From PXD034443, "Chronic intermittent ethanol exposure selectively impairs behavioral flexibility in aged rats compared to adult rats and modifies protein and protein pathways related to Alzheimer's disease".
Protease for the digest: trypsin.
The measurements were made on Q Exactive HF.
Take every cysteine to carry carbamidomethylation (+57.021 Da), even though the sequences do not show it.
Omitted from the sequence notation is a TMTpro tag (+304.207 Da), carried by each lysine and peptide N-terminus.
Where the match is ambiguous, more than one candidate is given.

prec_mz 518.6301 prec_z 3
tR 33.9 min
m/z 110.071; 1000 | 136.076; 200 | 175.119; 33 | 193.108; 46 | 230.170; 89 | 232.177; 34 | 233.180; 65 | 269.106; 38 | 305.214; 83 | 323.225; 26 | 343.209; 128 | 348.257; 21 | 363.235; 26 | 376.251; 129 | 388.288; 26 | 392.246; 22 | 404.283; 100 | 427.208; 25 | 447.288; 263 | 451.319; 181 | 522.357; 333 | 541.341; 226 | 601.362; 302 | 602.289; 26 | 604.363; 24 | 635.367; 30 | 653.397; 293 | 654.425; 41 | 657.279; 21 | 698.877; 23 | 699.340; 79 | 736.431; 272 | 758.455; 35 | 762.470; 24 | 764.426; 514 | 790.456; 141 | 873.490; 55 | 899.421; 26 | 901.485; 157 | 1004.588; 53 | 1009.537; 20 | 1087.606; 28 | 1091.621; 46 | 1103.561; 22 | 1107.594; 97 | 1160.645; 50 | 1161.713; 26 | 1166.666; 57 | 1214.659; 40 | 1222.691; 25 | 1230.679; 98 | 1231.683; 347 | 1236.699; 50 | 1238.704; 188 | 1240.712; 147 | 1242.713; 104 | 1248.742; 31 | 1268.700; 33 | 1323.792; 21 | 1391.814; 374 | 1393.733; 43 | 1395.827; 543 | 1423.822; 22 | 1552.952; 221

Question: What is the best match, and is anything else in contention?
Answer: AAPGYHMAK (confidence 99%)

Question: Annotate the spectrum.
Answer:
| m/z | ion |
|---|---|
| 110.071 | imm H |
| 136.076 | imm Y |
| 269.106 | internal HM |
| 305.214 | cleaved tag |
| 348.257 | a1 |
| 376.251 | b1 |
| 447.288 | b2 |
| 451.319 | y1 |
| 522.357 | y2 |
| 601.362 | b4 |
| 653.397 | y3 |
| 657.279 | internal PGYHMA |
| 736.431 | a5 |
| 764.426 | b5 |
| 790.456 | y4 |
| 873.490 | a6 |
| 901.485 | b6 |
| 1103.561 | b8 |
| 1107.594 | y7 |

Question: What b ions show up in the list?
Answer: b1, b2, b4, b5, b6 and b8.